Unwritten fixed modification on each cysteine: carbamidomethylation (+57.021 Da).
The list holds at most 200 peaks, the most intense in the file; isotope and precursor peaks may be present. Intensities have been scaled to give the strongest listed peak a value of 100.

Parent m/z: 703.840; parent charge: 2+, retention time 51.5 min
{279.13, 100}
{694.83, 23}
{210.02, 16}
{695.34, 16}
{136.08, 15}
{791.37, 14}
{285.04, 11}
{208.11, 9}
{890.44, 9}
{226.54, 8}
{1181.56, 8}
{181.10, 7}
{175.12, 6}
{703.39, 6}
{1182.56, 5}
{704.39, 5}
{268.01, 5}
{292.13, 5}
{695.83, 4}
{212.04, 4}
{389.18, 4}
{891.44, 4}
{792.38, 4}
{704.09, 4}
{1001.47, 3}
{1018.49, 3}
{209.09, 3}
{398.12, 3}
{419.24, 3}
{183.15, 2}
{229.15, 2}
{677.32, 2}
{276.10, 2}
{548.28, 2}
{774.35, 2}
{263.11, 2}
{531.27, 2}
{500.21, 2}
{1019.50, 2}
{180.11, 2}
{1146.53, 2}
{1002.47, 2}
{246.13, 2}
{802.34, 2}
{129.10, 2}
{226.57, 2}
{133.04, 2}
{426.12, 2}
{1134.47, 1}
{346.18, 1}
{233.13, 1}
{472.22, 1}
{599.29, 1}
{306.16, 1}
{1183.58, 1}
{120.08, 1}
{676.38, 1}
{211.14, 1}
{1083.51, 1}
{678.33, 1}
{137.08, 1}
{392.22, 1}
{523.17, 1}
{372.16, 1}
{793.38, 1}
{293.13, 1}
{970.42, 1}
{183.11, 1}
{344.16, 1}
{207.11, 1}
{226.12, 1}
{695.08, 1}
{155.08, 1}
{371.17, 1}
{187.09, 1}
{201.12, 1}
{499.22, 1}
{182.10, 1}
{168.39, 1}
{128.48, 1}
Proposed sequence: QPYQVNEELMR, 0.99
Modified residues: none
Cleavages seen: 9 of 10
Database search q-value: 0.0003
From protein: Ornithine carbamoyltransferase (argF, A0ABX5QQI8)
Location: 250-260
Taxon: Fervidobacterium changbaicum
Order not shown by the fragments: Q1-P2
Peak identities: 694.83 [precursor-H2O 2+], 695.34 [precursor-H2O 2+ isotope], 136.08 [imm(Y)], 791.37 [y6], 208.11 [b2-H2O], 890.44 [y7], 1181.56 [y9], 175.12 [y1], 1182.56 [y9 isotope], 695.83 [precursor-H2O 2+ 2nd isotope], 389.18 [b3], 891.44 [y7 isotope], 1001.47 [y8-NH3], 1018.49 [y8], 209.09 [b2-NH3], 419.24 [y3], 677.32 [y5], 548.28 [y4], 774.35 [y6-NH3], 500.21 [b4-NH3], 1019.50 [y8 isotope], 1002.47 [y8-NH3 isotope], 306.16 [y2], 1083.51 [b9-H2O], 678.33 [y5 isotope], 137.08 [imm(Y) isotope], 372.16 [b3-NH3], 970.42 [b8-H2O], 226.12 [b2], 371.17 [b3-H2O]

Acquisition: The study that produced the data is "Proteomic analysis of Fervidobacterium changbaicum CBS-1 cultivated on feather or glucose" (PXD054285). The sample was obtained from Fervidobacterium changbaicum. Sample details: strain: CBS-1; genome: CP026721. The proteins had been digested by trypsin. The instrument was Orbitrap Exploris 480.